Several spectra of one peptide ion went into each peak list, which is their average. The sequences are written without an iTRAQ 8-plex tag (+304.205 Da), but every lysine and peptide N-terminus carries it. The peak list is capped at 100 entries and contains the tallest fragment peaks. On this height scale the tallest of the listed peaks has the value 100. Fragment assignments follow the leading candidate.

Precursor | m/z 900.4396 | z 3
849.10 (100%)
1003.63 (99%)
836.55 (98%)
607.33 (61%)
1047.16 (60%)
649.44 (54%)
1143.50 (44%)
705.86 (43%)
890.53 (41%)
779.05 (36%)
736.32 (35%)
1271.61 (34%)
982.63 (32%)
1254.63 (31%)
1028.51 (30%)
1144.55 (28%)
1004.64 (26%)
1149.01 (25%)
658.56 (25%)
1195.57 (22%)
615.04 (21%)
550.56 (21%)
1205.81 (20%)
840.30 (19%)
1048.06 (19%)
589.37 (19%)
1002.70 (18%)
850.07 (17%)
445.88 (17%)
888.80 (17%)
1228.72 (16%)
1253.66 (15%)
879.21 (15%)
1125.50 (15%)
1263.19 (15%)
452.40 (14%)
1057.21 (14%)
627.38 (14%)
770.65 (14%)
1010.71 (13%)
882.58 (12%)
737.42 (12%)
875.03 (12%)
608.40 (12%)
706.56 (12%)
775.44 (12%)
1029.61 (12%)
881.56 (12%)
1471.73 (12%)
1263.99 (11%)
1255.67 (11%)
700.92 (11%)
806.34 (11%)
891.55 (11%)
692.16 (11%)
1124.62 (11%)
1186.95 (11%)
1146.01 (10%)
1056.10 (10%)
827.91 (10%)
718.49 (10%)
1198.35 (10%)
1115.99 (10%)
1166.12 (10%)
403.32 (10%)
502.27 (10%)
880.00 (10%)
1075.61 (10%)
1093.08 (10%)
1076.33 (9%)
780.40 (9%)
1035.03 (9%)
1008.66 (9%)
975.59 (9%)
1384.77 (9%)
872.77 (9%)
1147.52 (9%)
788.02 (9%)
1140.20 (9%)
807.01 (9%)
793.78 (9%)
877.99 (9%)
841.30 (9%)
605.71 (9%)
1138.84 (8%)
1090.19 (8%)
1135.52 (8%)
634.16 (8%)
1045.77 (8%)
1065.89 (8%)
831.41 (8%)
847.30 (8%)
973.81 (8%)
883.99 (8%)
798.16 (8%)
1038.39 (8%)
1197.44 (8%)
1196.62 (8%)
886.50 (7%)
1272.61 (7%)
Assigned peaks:
  403.32 y3 +LDR
  607.33 y5 +GF
  1028.51 y8 +EYE
  1143.50 y9 +D
  1271.61 y10 +Q
  1384.77 y11 +L
  1471.73 y12 +S
  849.10 y14^2 +PQ
  1056.10 y17^2 +WDL
  1124.62 y18^2 +H
  452.40 b1 +F
  589.37 b2 +H
  775.44 b3 +W
  890.53 b4 +D
  445.88 b4^2
  1003.63 b5 +L
  502.27 b5^2
  1228.72 b7 +PQ
  615.04 b7^2
  658.56 b8^2 +S
  779.05 b10^2 +LQ
  836.55 b11^2 +D
  982.63 b13^2 +EY
  1047.16 b14^2 +E
  1075.61 b15^2 +G
  1149.01 b16^2 +F
  1205.81 b17^2 +L
  1263.19 b18^2 +D
  1140.20 b16-18^2
  975.59 a5
  736.32 y6 or y12^2
  608.40 y5 M+1
  891.55 b4 M+1
  1004.64 b5 M+1
  1029.61 y8 M+1
  1144.55 y9 M+1
  1272.61 y10 M+1
Possible identities:
1. FHWDLPQSLQDEYEGFLDR (prob. 99%)
Modified residues: only the fixed ones | Molecular formula: C117[13C]7H175N30[15N]O37 | Calculated mass: 2698.2970 Da | Backbone bonds with an ion: 16 of 18 | Source protein: Myrosinase 2 (TGG2, Q9C5C2) | Species: Arabidopsis thaliana | Order not fixed by the main ion series: P6-Q7, E12-Y13

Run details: Derived from Arabidopsis thaliana. Tandem mass spectra were obtained by CID. Low-resolution MS/MS; allow 0.5 m/z on fragment masses.